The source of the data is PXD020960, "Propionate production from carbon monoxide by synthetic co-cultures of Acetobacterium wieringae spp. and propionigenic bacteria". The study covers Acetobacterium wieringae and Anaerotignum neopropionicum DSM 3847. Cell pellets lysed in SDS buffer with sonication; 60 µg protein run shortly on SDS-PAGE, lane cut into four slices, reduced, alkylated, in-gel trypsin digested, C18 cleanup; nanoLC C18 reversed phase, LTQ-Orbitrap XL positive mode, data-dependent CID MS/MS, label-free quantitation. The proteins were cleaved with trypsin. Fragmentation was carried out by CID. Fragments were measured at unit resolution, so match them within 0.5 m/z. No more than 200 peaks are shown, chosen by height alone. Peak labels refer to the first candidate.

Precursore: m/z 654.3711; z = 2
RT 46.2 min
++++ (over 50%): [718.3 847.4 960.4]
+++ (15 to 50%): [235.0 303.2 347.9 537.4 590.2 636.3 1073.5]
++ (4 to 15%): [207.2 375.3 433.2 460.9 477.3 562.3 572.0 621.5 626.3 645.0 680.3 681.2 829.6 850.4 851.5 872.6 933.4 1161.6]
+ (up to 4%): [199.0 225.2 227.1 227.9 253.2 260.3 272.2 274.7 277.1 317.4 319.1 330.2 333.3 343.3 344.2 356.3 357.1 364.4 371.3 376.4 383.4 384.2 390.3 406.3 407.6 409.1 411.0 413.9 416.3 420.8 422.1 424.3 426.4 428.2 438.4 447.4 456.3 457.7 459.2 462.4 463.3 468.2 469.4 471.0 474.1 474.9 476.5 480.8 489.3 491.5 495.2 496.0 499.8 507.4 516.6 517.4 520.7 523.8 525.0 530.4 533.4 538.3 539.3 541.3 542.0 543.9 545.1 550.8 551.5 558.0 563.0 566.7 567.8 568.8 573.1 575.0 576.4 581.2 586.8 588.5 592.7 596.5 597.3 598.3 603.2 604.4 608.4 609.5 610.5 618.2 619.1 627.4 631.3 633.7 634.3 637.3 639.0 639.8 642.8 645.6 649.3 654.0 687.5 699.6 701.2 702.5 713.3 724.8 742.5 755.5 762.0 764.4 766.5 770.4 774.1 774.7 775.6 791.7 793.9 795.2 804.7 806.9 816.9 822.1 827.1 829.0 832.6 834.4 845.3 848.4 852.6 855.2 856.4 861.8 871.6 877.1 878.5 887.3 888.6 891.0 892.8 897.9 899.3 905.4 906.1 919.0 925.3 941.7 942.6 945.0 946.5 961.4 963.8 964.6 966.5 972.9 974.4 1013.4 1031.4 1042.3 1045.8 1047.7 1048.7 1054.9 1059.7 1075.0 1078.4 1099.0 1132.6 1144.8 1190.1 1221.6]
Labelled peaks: 718.3 = y6, 847.4 = y7 +E, 960.4 = y8 +I, 480.8 = y8++, 1073.5 = y9 +I, 537.4 = y9++, 235.0 = b2 +YA, 347.9 = b3 +I, 590.2 = b5 +IE, 933.4 = b8 +PFV, 1161.6 = b10 +DL, 433.2 = a4, 562.3 = a5, 645.0 = prec-H2O++, 848.4 = y7 isotope, 961.4 = y8 isotope
Peptide: YAIIEPFVDLK (near certain)
Modified residues: none
Molecular formula: C64H98N12O17
Explained intensity: 56%
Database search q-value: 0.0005
Measured neutral mass: 1306.728 Da
Residues whose order the peaks leave open: Y1-A2, P6-V8, D9-L10